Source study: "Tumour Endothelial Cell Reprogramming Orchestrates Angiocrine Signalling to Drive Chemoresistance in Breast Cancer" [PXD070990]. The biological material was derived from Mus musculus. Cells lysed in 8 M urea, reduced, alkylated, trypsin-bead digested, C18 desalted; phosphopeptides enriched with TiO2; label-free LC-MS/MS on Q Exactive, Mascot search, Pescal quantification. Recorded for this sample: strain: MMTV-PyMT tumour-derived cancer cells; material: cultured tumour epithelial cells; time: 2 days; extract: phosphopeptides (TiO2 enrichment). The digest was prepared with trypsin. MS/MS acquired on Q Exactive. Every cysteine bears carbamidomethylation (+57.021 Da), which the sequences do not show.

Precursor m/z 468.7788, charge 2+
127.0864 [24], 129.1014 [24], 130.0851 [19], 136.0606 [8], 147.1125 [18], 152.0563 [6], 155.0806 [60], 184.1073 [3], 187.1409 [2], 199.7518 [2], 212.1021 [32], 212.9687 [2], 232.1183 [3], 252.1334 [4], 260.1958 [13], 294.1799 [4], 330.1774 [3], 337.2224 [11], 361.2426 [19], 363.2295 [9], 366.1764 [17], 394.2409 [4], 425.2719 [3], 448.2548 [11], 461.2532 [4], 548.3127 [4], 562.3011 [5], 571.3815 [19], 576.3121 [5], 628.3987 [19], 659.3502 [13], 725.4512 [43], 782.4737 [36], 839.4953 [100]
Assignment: PGGPGPLTLK - high, 99%
Elemental formula: C43H73N11O12 | Calculated monoisotopic mass: 935.5440 Da | Precursor error: -1.0 ppm | Share of listed intensity explained: 88% | Backbone bonds with an ion: 8 of 9 | Source protein: Zyxin (Zyx, Q62523) | Residues: 337-346 | Species: Mus musculus | Precursor neutral mass: 935.543 Da | Residues the ladder does not order: P6-L7
Fragment annotation:
127.0864 a2+
129.1014 y1-H2O+
130.0851 y1-NH3+
147.1125 y1+
155.0806 b2+
184.1073 a3+
212.1021 b3+
252.1334 int. PGP
260.1958 y2+
361.2426 y3+
363.2295 y7++
366.1764 b5+
425.2719 int. PLTL
548.3127 a7+
571.3815 y5+
576.3121 b7+
628.3987 y6+
659.3502 b8-H2O+
725.4512 y7+
782.4737 y8+
839.4953 y9+